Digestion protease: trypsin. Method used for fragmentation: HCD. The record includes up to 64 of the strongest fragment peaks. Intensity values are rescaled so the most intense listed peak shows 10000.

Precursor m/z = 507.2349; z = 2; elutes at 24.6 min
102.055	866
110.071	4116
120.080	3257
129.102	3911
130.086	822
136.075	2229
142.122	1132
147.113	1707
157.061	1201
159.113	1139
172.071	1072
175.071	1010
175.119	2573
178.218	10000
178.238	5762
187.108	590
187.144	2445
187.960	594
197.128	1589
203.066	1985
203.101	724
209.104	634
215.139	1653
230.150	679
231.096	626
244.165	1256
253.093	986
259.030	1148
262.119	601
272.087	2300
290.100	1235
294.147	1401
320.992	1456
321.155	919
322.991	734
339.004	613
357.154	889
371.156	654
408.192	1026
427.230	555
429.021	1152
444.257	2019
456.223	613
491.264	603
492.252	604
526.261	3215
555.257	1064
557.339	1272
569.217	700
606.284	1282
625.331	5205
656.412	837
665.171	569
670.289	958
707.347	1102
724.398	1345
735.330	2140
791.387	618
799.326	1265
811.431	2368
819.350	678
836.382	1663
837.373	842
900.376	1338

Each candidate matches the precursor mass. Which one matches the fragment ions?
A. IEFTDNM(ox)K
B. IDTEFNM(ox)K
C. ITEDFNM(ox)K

The answer is C. Compare the matched b and y ions: 5 for A, 6 for B and 9 for C.

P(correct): 99%
Peaks accounted for: Imm-E (102.055); Imm-F (120.080); y(1)-H2O (129.102); y(1)-NH3 (130.086); y(1) (147.113); a(2) (187.144); b(2)-H2O (197.128); b(2) (215.139); y(2)-CH4SO (230.150); y(2) (294.147); y(3) (408.192); y(4)-CH4SO (491.264); y(4) (555.257); b(5) (606.284); y(5) (670.289); y(6)-CH4SO (735.330); y(6) (799.326); y(7)-CH4SO (836.382); y(7) (900.376)